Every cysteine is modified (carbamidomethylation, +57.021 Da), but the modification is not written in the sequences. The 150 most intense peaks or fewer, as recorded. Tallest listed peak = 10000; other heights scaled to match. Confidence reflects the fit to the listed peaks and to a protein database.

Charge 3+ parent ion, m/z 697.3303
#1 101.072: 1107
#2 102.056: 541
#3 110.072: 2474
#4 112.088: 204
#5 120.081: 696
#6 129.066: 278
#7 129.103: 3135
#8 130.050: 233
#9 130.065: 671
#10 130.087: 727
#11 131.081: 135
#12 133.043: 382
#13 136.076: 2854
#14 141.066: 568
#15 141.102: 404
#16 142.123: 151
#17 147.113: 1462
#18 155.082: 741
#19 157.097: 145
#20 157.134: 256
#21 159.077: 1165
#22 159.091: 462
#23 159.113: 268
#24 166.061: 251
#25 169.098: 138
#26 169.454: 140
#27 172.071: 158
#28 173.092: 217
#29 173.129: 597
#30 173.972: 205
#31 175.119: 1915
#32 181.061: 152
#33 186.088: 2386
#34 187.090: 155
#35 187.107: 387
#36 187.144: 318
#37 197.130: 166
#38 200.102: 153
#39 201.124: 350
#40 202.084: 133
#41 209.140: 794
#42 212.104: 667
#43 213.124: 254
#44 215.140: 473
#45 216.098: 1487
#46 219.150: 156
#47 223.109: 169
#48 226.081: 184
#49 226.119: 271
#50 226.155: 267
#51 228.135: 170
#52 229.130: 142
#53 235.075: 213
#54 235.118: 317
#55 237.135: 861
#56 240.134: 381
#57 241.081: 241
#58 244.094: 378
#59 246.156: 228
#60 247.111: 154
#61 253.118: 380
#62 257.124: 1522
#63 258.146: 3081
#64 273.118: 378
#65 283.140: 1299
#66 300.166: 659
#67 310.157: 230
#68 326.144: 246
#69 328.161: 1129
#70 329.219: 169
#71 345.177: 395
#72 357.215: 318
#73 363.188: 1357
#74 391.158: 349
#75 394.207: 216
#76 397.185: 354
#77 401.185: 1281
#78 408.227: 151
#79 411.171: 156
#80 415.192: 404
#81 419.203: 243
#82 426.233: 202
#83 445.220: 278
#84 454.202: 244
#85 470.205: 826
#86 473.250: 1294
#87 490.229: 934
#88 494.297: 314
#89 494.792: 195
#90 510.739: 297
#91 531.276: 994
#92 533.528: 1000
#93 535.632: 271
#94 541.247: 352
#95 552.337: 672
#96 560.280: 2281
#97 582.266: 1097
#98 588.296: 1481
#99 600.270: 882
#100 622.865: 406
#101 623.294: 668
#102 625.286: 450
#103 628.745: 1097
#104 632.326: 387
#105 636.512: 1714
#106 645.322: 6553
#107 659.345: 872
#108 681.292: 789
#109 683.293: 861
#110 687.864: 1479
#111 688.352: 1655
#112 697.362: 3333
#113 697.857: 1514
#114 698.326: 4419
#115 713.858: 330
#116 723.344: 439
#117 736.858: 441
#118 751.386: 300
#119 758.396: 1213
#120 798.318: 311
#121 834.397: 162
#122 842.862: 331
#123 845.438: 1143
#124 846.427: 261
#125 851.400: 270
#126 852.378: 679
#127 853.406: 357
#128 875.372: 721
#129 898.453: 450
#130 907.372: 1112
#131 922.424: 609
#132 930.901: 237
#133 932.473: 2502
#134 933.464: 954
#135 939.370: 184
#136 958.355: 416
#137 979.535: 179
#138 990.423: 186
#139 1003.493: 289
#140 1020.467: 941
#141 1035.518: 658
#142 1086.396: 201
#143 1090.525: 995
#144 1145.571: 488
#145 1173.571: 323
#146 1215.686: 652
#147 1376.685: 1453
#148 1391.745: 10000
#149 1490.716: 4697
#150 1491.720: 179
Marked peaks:
| m/z | ion |
|---|---|
| 147.113 | y1 +K |
| 363.188 | y3 +SE |
| 531.276 | y5 +PA |
| 588.296 | y6 +G |
| 645.322 | y7 +G |
| 758.396 | y8 +L |
| 845.438 | y9 +S |
| 932.473 | y10 +S |
| 1003.493 | y11 +A |
| 1090.525 | y12 +S |
| 1490.716 | y16 |
| 186.088 | b3 +GGA |
| 257.124 | b4 +A |
| 328.161 | b5 +A |
| 415.192 | b6 +S |
| 600.270 | b8 +GQ |
| 853.406 | b11 +PGV |
| 129.103 | y1-H2O |
| 130.087 | y1-NH3 |
| 258.146 | y2-H2O |
| 130.065 | y2-NH3²⁺ |
| 345.177 | y3-H2O |
| 173.092 | y3-H2O²⁺ |
| 1173.571 | y13-CH4SO |
| 736.858 | y16-H2O²⁺ |
| 397.185 | b6-H2O |
| 454.202 | b7-H2O |
| 582.266 | b8-H2O |
| 229.130 | a4 |
| 300.166 | a5 |
| 200.102 | int. GAA |
| 212.104 | int. GGP |
| 216.098 | int. ASG |
| 226.119 | int. GPA |
| 228.135 | int. LGG |
| 273.118 | int. SGQ |
| 283.140 | int. GQP |
| 401.185 | int. PGVM(+15.99) |
| 101.072 | imm(Q) |
| 102.056 | imm(E) |
| 187.090 | b3 M+1 |
| 1491.720 | y16 M+1 |
Sequences that fit: {"GGAAASGQPGVM(+15.99)SASSLGGPASEK": "high, 95%"}
Modified residues: oxidation on M12; Chemical formula: C84H140N26O34S; Monoisotopic mass: 2088.9746 Da; Intensity explained: 39%; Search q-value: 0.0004; Source protein: Uncharacterized protein (Tb09.160.1310, Q38FQ5); Measured neutral mass: 2088.969 Da; Order not shown by the fragments: G1-A3, G7-Q8, P9-V11, P20-A21, S22-E23

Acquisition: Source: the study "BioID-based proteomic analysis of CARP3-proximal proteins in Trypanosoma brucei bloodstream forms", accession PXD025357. Sample source (organism): Trypanosoma brucei. Sample details: material: cells; time: bloodstream form. Peptides were generated by digestion with trypsin. The peptides were measured on Q Exactive. Processing: isotope clusters collapsed and converted to charge 1; other peaks left as measured.